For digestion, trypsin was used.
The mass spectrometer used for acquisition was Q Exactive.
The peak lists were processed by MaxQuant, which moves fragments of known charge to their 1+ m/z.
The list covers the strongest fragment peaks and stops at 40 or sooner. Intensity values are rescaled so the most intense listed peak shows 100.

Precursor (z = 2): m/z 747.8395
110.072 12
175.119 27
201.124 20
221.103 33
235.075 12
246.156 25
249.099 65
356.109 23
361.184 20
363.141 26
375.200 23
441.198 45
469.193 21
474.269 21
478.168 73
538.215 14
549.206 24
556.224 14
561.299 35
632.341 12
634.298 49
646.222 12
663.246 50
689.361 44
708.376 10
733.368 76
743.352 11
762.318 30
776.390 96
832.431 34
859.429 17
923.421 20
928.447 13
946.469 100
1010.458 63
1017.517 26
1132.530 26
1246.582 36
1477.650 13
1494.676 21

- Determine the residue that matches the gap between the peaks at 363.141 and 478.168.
  Peak-to-peak difference 115.027; matches aspartate (D), residue mass 115.027.

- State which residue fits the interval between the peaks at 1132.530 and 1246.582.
  They sit 114.052 apart, and that matches asparagine (N) (residue mass 114.043).

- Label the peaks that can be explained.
  175.12: y1 | 361.18: y3 | 474.27: y4 | 634.30: y5 | 733.37: y6 | 832.43: y7 | 946.47: y8 | 1017.52: y9 | 1132.53: y10 | 1246.58: y11 | 249.10: b2 | 363.14: b3 | 478.17: b4 | 549.21: b5 | 663.25: b6 | 762.32: b7 | 646.22: b6-NH3 | 221.10: a2 | 1494.68: p | 110.07: Imm-H

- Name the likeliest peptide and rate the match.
  (pyro)-QHNDANVVC(cam)LGER (99%)

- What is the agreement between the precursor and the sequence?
  The calculated m/z equals 747.8413; accordingly, the error equals -2.5 ppm.

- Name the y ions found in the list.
  y1, y3, y4, y5, y6, y7, y8, y9, y10 and y11.

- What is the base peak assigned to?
  The annotation at m/z 946.469 is y8, which stands for the last 8 residues (NVVCLGER), charge 1+.